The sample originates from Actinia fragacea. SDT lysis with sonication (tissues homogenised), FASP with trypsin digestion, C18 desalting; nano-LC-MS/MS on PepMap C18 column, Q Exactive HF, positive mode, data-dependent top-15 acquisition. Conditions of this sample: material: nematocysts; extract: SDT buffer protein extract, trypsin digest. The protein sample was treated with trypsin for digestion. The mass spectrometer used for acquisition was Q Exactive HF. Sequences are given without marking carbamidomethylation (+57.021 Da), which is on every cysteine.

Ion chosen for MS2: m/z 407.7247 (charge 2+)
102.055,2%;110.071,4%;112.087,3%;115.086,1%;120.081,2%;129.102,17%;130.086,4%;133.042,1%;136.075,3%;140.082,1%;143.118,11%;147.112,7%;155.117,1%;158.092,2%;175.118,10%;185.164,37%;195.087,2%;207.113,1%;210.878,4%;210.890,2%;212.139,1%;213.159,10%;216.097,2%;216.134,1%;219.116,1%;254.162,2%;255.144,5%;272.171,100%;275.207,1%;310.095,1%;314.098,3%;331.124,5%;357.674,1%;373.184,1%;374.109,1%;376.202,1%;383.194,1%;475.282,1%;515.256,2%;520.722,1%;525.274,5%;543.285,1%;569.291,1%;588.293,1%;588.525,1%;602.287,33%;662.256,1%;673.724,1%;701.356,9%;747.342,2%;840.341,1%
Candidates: {"IVSQDPR": "high"}
Monoisotopic mass: 813.4345 Da; Error: +0.5 ppm; Intensity explained: 70%; Bond coverage: 5 of 6; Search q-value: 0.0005; Protein: Succinate--CoA ligase [GDP-forming] subunit beta, mitochondrial (LOC116305138, A0A6P8IUW5)
Assigned peaks:
y2 272.171
a2 185.164
y5 602.287
b2 213.159
y1 175.118
y6 701.356
y2-NH3 255.144
internal-SQD 331.124
imm(R-NH3) 112.087
y1-NH3 158.092
y4 515.256
y2-H2O 254.162
internal-SQ 216.097